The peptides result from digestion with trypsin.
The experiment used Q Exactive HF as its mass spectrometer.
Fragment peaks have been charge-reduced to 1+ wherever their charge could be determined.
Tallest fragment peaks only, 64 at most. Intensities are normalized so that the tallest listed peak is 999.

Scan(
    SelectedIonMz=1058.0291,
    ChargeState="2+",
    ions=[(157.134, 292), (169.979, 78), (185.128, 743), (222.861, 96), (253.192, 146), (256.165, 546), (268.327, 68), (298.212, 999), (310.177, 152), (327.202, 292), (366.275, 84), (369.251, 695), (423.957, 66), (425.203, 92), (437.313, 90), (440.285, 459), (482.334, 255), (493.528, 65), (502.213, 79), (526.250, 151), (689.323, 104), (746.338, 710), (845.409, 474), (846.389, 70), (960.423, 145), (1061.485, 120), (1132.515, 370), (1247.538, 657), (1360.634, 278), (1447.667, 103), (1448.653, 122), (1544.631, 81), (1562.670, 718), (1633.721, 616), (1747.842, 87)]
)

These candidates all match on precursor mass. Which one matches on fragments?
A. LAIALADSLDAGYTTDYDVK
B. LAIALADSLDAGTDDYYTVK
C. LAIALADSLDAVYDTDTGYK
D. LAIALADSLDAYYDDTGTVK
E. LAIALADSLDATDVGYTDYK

Choice E (LAIALADSLDATDVGYTDYK). Number of matched b and y ions: 11 for A, 11 for B, 12 for C, 11 for D and 18 for E.

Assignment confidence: very high
What each peak is: 310.177 y2 +YK, 425.203 y3 +D, 526.250 y4 +T, 689.323 y5 +Y, 746.338 y6 +G, 845.409 y7 +V, 960.423 y8 +D, 1061.485 y9 +T, 1132.515 y10 +A, 1247.538 y11 +D, 1360.634 y12 +L, 1447.667 y13 +S, 1562.670 y14 +D, 1633.721 y15 +A, 185.128 b2 +LA, 298.212 b3 +I, 369.251 b4 +A, 482.334 b5 +L, 157.134 a2, 256.165 AIA internal